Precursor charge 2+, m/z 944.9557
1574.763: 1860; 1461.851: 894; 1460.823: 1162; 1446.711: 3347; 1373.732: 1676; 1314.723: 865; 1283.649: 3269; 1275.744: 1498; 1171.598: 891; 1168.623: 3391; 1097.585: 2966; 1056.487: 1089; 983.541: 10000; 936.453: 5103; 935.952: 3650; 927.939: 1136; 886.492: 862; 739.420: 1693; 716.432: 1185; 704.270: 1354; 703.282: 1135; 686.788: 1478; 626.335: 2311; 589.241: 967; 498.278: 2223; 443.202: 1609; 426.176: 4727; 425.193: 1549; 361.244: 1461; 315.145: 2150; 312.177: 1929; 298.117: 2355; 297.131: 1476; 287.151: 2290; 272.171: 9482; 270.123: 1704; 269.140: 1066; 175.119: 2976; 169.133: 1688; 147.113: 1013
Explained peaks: 175.119 = y1 | 312.177 = y2 | 498.278 = y4 | 626.335 = y5 | 739.420 = y6 | 886.492 = y7 | 983.541 = y8 | 1097.585 = y9 | 1168.623 = y10 | 1283.649 = y11 | 1446.711 = y12 | 1574.763 = y13 | 315.145 = b2 | 443.202 = b3 | 297.131 = b2-H2O | 298.117 = b2-NH3 | 425.193 = b3-H2O | 426.176 = b3-NH3 | 589.241 = b4-NH3 | 703.282 = b5-H2O | 704.270 = b5-NH3 | 287.151 = a2 | 935.952 = parent-H2O^2 | 936.453 = parent-NH3^2
Call: QWQYDANPFLQSVHR
Assignment confidence: 99%
Modified residues: none | Elemental formula: C86H121N25O24 | Mass error: -2.5 ppm | Protein: Mediator of RNA polymerase II transcription subunit 15 (MED15, Q96RN5) | Species: Homo sapiens | Observed mass: 1887.897 Da

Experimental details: Organism(s): Homo sapiens. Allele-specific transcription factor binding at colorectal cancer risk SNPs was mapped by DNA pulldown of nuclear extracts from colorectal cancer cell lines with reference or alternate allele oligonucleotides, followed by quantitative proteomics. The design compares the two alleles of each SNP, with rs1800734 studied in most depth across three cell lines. The sample: strain: LoVo. Proteolysis: trypsin. For these spectra the fragmentation method was HCD.